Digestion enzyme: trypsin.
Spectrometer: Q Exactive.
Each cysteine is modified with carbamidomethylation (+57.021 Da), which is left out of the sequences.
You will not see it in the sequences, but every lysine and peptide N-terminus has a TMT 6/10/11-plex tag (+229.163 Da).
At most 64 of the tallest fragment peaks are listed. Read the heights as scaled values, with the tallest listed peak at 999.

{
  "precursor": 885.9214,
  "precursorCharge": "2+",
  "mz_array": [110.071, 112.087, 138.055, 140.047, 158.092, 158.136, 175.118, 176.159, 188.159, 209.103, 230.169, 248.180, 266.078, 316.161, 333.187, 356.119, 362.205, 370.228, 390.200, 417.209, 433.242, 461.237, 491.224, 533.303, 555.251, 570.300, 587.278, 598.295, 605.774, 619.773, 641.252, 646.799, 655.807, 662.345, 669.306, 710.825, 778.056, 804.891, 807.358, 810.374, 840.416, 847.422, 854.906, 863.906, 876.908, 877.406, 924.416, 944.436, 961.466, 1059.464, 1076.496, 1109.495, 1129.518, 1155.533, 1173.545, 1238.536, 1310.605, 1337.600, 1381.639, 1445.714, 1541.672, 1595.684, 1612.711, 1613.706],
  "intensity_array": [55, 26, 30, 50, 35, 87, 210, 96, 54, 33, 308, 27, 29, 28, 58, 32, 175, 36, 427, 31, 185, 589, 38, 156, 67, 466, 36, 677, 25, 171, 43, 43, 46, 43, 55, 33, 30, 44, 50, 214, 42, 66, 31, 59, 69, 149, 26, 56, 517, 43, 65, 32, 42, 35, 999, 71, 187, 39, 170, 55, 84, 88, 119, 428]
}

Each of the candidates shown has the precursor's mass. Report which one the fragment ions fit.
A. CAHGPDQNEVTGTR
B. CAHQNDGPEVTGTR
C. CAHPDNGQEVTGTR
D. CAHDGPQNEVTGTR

Choice C (CAHPDNGQEVTGTR). How many b and y ions match? 18 for A, 18 for B, 24 for C and 18 for D.

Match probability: 0.99
Matched peaks:
- 175.118: y1
- 333.187: y3
- 533.303: y5
- 662.345: y6
- 847.422: y8
- 961.466: y9
- 1076.496: y10
- 1173.545: y11
- 587.278: y11^2
- 1310.605: y12
- 655.807: y12^2
- 1381.639: y13
- 390.200: b1
- 461.237: b2
- 598.295: b3
- 810.374: b5
- 924.416: b6
- 491.224: b7^2
- 1109.495: b8
- 555.251: b8^2
- 1238.536: b9
- 619.773: b9^2
- 1337.600: b10
- 669.306: b10^2
- 158.092: y1-NH3
- 316.161: y3-NH3
- 417.209: y4-NH3
- 944.436: y9-NH3
- 1059.464: y10-NH3
- 1155.533: y11-H2O
- 646.799: y12-H2O^2
- 710.825: b11-H2O^2
- 362.205: a1
- 433.242: a2
- 570.300: a3
- 876.908: parent-H2O^2
- 877.406: parent-NH3^2
- 209.103: internal AH
- 641.252: internal PDNGQE
- 110.071: imm. H
- 112.087: imm. R-NH3
- 230.169: intact tag